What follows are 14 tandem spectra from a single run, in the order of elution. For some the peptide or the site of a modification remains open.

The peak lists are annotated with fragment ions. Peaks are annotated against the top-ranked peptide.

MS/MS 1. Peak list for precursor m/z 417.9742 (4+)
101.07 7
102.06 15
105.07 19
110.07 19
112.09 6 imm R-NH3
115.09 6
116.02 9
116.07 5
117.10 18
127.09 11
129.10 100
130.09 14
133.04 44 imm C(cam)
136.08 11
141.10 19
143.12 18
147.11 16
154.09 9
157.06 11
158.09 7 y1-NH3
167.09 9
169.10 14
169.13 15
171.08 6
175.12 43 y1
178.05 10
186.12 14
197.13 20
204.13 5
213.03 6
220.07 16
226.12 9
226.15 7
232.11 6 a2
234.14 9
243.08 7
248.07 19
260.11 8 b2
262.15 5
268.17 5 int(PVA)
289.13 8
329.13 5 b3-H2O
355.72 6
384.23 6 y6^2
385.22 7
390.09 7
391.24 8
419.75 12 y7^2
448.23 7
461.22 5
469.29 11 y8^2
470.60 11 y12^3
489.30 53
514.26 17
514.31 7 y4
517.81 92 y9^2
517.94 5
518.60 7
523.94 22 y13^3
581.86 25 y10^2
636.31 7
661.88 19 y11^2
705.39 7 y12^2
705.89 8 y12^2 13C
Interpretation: VC[Carbamidomethyl]SC[Carbamidomethyl]KPVAPRPGK[Carbamidomethyl]R
Certainty: likely, 70%
Runners-up: something unlisted [long shot, 30%]

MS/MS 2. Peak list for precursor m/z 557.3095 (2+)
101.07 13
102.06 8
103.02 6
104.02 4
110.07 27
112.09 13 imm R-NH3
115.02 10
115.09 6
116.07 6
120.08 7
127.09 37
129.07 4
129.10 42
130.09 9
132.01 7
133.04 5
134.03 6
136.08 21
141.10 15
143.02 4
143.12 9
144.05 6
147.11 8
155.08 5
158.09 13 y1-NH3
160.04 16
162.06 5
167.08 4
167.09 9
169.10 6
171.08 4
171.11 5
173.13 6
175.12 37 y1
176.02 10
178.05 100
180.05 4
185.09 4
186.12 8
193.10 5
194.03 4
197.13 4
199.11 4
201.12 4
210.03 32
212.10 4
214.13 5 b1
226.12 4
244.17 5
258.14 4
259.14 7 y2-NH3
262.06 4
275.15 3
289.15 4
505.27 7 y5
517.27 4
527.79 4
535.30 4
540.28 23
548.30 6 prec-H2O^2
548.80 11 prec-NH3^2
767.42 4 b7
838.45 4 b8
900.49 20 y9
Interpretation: [Carbamidomethyl]-RPNLAASATR
Certainty: likely, 80%
Runners-up: something unlisted [long shot, 20%]

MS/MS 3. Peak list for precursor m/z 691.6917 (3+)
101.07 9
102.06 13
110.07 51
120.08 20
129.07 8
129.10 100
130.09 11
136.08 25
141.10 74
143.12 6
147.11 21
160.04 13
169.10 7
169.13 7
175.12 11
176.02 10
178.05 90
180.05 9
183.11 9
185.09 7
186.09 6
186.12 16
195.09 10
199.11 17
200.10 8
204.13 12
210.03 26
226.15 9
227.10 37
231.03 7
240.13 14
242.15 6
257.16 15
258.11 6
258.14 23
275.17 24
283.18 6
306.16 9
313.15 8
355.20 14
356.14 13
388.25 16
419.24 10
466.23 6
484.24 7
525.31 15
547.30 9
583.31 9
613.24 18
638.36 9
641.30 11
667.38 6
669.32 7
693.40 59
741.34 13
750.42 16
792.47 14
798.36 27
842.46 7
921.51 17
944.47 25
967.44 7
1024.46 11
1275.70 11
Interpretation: none found

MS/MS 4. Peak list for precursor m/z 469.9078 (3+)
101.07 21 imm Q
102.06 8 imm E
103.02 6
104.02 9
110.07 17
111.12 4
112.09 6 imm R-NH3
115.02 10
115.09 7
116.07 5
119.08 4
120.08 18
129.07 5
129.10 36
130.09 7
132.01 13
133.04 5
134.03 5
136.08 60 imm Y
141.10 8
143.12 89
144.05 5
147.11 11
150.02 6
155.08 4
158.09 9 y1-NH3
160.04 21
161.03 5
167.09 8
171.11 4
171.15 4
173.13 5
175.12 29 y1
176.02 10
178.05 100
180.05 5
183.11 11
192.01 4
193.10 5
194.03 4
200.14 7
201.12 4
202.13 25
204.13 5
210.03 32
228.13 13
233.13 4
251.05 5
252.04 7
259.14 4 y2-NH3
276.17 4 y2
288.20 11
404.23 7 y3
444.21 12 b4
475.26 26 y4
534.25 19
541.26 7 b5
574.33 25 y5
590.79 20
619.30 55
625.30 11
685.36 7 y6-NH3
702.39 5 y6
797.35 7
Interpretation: DKEAPYQVAQTR as its M+2 isotope
Certainty: near certain, 99%
Calculated mass: 1404.6997 Da | Backbone bonds with an ion: 8 of 11 | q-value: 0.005

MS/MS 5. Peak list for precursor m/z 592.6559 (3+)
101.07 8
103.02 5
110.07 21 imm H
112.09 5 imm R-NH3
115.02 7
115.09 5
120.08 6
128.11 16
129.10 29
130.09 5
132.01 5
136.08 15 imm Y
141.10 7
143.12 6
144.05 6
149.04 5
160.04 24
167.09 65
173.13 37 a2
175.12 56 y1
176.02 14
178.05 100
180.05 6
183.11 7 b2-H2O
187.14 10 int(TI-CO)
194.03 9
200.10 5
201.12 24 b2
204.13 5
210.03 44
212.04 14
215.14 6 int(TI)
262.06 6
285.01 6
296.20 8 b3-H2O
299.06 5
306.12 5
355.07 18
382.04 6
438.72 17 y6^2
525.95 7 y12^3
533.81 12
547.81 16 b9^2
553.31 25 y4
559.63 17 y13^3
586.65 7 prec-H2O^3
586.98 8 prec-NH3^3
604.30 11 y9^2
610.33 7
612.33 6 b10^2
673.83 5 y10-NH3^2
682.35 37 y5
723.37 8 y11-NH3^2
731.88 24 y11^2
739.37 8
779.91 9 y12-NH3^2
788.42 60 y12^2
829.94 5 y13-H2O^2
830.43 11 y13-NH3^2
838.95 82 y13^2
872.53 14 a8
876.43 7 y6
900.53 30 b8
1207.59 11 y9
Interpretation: VTIVRPYAH[Carbamidomethyl]ESYKR
Certainty: likely, 70%
Runners-up: something unlisted [long shot, 30%]

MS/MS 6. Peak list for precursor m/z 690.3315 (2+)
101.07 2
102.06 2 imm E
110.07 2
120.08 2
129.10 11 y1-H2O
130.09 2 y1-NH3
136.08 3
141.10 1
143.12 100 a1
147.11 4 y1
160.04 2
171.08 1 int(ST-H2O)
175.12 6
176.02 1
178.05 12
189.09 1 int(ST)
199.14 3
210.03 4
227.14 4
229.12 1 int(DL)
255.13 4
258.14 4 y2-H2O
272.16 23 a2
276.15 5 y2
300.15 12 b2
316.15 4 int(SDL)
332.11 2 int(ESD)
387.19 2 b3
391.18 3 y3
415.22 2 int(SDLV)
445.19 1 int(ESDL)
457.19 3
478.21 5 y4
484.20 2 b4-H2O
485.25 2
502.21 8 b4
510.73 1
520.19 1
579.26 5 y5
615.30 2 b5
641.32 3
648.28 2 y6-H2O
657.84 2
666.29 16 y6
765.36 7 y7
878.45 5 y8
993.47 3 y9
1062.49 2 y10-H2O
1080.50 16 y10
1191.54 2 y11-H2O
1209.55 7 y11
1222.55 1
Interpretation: [Carbamidomethyl]-IESDLVSTSDEK
Certainty: likely, 80%
Runners-up: something unlisted [long shot, 20%]

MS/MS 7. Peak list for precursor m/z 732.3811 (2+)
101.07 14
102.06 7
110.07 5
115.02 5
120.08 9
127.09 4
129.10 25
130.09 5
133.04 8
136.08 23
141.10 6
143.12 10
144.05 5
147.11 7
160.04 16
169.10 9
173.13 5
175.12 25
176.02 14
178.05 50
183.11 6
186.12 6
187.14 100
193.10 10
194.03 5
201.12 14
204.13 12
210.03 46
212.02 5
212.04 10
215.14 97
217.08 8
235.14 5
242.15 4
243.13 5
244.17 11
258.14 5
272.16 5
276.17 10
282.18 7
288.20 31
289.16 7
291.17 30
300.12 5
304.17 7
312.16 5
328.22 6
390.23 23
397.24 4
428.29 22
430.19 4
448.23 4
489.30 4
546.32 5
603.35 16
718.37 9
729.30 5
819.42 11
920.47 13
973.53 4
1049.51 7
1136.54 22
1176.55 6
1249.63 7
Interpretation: none found

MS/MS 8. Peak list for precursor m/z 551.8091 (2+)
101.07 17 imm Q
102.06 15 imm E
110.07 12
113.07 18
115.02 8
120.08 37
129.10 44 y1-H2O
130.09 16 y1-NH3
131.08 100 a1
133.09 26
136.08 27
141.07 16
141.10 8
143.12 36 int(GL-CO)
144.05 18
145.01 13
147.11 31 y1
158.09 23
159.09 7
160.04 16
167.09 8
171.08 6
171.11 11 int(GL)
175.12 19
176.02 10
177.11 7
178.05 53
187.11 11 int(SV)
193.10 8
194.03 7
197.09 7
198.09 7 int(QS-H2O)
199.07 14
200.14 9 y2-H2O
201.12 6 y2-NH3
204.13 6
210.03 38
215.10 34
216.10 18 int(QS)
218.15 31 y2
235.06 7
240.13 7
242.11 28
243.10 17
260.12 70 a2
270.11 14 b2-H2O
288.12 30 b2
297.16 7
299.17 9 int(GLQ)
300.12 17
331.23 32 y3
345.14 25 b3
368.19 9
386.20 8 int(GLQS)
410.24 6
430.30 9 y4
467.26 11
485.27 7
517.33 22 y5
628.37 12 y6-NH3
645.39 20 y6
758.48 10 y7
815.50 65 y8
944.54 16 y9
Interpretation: [Carbamidomethyl]-TEGLQSVLAK
Certainty: very likely, 85%
Runners-up: something unlisted [long shot, 15%]
Calculated mass: 1101.6030 Da | Error: +0.6 ppm | Backbone bonds with an ion: 9 of 9 | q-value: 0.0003

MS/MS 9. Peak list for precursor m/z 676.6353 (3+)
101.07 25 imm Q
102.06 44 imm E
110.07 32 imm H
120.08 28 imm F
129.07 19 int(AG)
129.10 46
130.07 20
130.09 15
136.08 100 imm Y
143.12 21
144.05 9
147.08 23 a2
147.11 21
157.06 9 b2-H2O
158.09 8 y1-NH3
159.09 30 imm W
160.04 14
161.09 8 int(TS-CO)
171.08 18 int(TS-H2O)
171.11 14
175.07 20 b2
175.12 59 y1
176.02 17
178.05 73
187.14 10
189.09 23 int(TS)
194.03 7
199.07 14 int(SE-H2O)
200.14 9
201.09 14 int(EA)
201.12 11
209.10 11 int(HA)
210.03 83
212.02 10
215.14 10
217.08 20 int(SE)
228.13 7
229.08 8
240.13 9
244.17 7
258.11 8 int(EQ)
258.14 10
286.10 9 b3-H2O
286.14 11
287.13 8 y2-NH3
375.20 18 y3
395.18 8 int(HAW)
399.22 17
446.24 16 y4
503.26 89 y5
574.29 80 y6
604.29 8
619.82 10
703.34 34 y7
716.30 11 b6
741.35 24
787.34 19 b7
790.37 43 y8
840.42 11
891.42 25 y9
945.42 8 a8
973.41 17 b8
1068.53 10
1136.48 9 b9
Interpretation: SSEQFHAWYTSEAGAAER as its M+1 isotope
Certainty: near certain, 99%
Calculated mass: 2025.8817 Da | Backbone bonds with an ion: 12 of 17 | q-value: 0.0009

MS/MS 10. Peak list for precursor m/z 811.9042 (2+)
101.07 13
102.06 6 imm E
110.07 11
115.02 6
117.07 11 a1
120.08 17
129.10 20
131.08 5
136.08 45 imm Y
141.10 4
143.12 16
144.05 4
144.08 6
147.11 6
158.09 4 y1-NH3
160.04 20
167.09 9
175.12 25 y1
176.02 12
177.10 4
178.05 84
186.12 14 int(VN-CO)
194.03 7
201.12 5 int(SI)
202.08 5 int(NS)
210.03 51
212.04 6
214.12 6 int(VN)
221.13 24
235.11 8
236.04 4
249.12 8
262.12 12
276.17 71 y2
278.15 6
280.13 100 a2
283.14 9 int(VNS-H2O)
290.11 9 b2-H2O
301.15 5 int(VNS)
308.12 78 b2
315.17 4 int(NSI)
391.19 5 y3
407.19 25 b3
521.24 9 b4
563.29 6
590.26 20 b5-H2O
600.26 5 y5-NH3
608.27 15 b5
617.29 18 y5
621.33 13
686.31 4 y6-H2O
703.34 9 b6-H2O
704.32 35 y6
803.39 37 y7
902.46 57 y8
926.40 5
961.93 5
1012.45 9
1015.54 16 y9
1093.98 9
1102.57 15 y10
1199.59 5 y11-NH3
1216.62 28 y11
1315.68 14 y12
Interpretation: [Carbamidomethyl]-SYVNSIVVSPEDTR
Certainty: likely, 70%
Runners-up: something unlisted [long shot, 30%]

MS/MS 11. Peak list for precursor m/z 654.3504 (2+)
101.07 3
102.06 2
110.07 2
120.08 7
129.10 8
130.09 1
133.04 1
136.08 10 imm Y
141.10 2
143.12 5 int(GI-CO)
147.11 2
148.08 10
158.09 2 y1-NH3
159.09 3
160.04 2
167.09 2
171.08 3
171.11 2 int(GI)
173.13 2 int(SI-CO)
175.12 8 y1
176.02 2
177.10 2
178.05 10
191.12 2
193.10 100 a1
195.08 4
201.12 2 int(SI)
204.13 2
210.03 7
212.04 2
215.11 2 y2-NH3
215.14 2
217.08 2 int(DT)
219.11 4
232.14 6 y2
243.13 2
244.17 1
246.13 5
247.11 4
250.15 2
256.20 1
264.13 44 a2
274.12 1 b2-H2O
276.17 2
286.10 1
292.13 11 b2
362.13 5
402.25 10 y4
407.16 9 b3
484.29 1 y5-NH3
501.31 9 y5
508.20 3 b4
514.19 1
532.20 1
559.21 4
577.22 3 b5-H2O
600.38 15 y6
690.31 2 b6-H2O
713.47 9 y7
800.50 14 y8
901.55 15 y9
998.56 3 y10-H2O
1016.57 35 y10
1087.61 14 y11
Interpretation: [Carbamidomethyl]-YADTSIVVGIGR
Certainty: very likely, 85%
Runners-up: something unlisted [long shot, 15%]
Calculated mass: 1306.6881 Da | Error: -1.4 ppm | Backbone bonds with an ion: 10 of 11 | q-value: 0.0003

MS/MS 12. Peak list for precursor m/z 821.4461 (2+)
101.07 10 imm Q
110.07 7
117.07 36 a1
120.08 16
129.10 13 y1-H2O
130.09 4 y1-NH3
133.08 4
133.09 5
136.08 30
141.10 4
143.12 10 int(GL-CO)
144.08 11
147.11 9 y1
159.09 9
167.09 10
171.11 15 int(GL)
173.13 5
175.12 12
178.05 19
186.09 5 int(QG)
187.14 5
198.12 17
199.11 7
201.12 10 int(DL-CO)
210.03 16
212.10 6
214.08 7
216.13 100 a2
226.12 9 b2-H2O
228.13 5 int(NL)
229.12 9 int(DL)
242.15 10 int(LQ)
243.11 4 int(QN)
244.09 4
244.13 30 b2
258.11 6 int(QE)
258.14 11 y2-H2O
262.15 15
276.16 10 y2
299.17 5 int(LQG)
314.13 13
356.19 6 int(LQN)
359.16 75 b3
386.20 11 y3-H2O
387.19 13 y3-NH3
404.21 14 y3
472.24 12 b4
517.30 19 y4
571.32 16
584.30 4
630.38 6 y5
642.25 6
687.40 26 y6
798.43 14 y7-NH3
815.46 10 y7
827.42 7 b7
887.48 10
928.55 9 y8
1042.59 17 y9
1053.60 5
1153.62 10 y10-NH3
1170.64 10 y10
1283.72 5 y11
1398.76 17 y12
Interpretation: [Carbamidomethyl]-SVDLQNLQGLLQEK
Certainty: likely, 65%
Runners-up: something unlisted [long shot, 35%]

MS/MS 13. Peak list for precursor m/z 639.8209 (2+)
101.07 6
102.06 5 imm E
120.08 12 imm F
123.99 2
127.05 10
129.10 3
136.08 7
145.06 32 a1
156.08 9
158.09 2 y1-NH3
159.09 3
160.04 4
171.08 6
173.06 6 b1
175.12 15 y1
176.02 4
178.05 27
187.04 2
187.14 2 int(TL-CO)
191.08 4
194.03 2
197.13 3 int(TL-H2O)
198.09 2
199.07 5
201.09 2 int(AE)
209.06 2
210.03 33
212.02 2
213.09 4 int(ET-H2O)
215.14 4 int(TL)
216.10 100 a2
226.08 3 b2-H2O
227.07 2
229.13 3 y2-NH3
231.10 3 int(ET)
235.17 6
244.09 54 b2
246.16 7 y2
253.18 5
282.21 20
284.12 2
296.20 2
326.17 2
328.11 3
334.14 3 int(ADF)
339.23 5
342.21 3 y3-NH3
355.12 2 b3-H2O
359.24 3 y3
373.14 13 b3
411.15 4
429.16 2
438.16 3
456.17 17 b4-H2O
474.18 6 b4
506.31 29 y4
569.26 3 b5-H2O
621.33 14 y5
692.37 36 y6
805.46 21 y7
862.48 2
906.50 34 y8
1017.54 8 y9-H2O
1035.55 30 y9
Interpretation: [Carbamidomethyl]-DAETLADFLAR
Certainty: likely, 80%
Runners-up: D[Carbamidomethyl]AETLADFLAR [long shot, 10%]
Localization is not certain.

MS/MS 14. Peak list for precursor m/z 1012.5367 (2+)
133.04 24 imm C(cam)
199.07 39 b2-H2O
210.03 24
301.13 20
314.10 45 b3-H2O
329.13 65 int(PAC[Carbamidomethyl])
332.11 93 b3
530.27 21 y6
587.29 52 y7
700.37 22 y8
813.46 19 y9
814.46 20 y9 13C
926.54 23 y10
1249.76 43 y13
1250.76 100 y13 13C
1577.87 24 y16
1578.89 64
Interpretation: DTDLPAC[Carbamidomethyl]PILLLLGGPGSGR as its M+2 isotope
Certainty: very likely, 90%
Calculated mass: 2021.0616 Da | Backbone bonds with an ion: 8 of 19 | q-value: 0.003

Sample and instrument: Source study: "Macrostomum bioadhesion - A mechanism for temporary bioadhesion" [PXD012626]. The sample was taken from Macrostomum lignano. Footprint, tail tissue or PNA pull-down proteins reduced (DTT), alkylated (iodoacetamide), digested with trypsin, chymotrypsin, V8, LysC or LysN, ZipTip C18 cleanup; nano-HPLC C18 column coupled to Q Exactive. Digestion of the proteins employed trypsin. The spectra come from Q Exactive, and fragmentation was by HCD.